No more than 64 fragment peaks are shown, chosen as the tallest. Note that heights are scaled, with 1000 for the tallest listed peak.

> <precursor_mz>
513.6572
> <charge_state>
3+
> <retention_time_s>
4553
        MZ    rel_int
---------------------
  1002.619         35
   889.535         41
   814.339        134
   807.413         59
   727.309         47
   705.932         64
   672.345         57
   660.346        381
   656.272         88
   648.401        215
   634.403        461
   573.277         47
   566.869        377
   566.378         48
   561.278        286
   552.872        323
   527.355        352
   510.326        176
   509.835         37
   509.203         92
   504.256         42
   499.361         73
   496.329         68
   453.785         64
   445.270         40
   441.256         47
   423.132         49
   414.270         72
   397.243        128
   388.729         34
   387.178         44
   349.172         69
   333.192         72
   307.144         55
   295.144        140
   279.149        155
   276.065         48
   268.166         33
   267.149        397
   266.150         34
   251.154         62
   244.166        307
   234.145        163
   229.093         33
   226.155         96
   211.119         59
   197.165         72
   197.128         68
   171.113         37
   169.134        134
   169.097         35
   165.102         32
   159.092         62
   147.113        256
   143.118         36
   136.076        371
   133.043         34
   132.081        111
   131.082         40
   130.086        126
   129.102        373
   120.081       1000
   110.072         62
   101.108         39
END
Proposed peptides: {"ARNVPVRLLLYPK": "99%"}
PTMs: none | Explained intensity: 32% | Protein match: Acylamino-acid-releasing enzyme (Apeh, Q8R146) | Protein's organism: Mus musculus | Neutral mass: 1537.950 Da
Assignments:
147.113  y1
244.166  y2
441.256  b4
397.243  b7²⁺
453.785  b8²⁺
510.326  b9²⁺
566.869  b10²⁺
648.401  b11²⁺
129.102  y1-H2O
130.086  y1-NH3
226.155  y2-H2O
211.119  b2-NH3
388.729  b7-NH3²⁺
889.535  b8-NH3
445.270  b8-NH3²⁺
1002.619  b9-NH3
101.108  imm(K)
136.076  imm(Y)
Apparently also in the isolation window: KLTAIPVSAFC(+57.02)DSK [z=3] - y2 234.145, y3 349.172, b4 414.270, y4 509.203, b5 527.355, y5 656.272, y6 727.309, y7 814.339

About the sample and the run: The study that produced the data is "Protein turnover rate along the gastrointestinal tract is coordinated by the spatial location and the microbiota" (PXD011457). Source organism: Mus musculus. Sample conditions: fraction: SAX fraction pH 11. Enzymatic digestion was performed using trypsin. Spectra were acquired by HCD fragmentation.